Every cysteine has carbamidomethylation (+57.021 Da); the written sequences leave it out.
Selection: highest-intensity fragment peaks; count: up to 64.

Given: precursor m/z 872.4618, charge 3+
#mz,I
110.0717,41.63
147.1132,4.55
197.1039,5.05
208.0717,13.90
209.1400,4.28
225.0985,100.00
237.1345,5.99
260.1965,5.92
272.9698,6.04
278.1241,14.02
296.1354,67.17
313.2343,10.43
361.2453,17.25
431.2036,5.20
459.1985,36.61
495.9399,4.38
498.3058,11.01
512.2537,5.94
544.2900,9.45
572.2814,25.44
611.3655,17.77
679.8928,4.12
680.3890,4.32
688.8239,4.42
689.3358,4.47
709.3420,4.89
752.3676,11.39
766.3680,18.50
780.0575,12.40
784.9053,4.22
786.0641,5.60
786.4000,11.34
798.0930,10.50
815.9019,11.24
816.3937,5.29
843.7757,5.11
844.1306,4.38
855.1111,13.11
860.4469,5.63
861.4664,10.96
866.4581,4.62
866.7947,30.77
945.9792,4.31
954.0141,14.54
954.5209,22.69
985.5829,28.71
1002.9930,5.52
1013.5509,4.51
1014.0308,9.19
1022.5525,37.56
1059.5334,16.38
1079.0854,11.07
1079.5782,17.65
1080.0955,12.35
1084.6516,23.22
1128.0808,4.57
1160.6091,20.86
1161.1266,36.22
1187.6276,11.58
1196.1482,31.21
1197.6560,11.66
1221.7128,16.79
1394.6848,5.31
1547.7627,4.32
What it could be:
1) SHAYIHSVQFSHHVFLNLHTLK, very high
Modifications: none; Calculated monoisotopic mass: 2614.3557 Da; Precursor error: +3.0 ppm; Intensity explained: 79%; Protein's organism: Homo sapiens; Precursor neutral mass: 2614.364 Da; Stretches of unproven order: S1-H2, S7-Q9, F10-S11, F15-L16
Peak annotations: 110.0717 [immonium H], 147.1132 [y1], 197.1039 [a2], 209.1400 [internal HV-CO], 225.0985 [b2], 237.1345 [internal HV], 260.1965 [y2], 278.1241 [b3-H2O], 296.1354 [b3], 361.2453 [y3], 431.2036 [a4], 459.1985 [b4], 498.3058 [y4], 512.2537 [b9++], 544.2900 [a5], 572.2814 [b5], 611.3655 [y10++], 679.8928 [y11++], 680.3890 [y11++ M+1], 688.8239 [b12-H2O++], 709.3420 [b6], 766.3680 [b13++], 815.9019 [b14++], 866.4581 [precursor-H2O+++], 866.7947 [precursor-NH3+++], 945.9792 [b16++], 954.0141 [y16++], 954.5209 [y16++ M+1], 985.5829 [y8], 1002.9930 [b17++], 1013.5509 [y17-H2O++], 1014.0308 [y17-NH3++], 1022.5525 [y17++], 1059.5334 [b18++], 1079.0854 [y18++], 1079.5782 [y18++ M+1], 1084.6516 [y9], 1128.0808 [b19++], 1160.6091 [y19++], 1187.6276 [y20-NH3++], 1196.1482 [y20++], 1221.7128 [y10], 1394.6848 [b12]

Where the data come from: The sample was sourced from Homo sapiens. The proteins had been digested by trypsin. Fragment ions were generated by HCD.